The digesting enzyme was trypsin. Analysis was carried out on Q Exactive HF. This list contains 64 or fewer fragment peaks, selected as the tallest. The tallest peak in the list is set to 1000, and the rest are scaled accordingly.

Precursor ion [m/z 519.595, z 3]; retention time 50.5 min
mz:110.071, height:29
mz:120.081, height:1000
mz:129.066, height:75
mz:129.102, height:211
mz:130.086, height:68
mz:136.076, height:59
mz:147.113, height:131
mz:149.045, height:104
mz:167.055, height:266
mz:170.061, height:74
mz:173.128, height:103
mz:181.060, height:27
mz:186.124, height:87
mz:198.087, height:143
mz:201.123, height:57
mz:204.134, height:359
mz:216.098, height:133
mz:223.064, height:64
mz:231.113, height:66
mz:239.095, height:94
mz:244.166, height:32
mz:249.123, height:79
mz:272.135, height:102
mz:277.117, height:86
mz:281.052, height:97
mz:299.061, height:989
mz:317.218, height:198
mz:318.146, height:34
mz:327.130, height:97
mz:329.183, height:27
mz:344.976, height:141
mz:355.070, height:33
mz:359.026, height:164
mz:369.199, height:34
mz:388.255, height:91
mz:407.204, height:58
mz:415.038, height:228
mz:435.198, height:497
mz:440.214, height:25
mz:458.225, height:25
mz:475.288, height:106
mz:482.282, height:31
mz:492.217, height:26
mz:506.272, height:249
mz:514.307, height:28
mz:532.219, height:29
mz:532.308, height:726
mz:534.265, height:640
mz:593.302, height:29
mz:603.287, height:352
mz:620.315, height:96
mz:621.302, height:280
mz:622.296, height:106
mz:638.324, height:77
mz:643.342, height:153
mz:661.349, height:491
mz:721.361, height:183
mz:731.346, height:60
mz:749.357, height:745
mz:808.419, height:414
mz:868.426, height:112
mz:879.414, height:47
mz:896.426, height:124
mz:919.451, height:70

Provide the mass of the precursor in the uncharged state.
It comes to 1555.763 Da, via (m/z − 1.00728) × 3.

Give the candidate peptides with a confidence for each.
RDYVSQFEGSALGK (prob. 0.99)

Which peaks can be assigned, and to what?
imm. F (120.081); b6 (749.357); y6 (532.308); b4 (534.265); b3 (435.198); y7 (661.349); y8 (808.419); y2 (204.134); b5-H2O (603.287); b5 (621.302); a4 (506.272); y1-H2O (129.102); y3 (317.218); a6 (721.361); y7-H2O (643.342); int SQ-H2O (198.087); int SQ (216.098); y1 (147.113); b7 (896.426); a7 (868.426); y5 (475.288); b2 (272.135); y4 (388.255); y2-H2O (186.124); int FE (277.117); int FE-CO (249.123); y9-NH3 (919.451); y1-NH3 (130.086); b6-H2O (731.346); imm. Y (136.076); a3 (407.204); a5 (593.302); int GSAL (329.183)

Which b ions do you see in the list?
b2, b3, b4, b5, b6 and b7.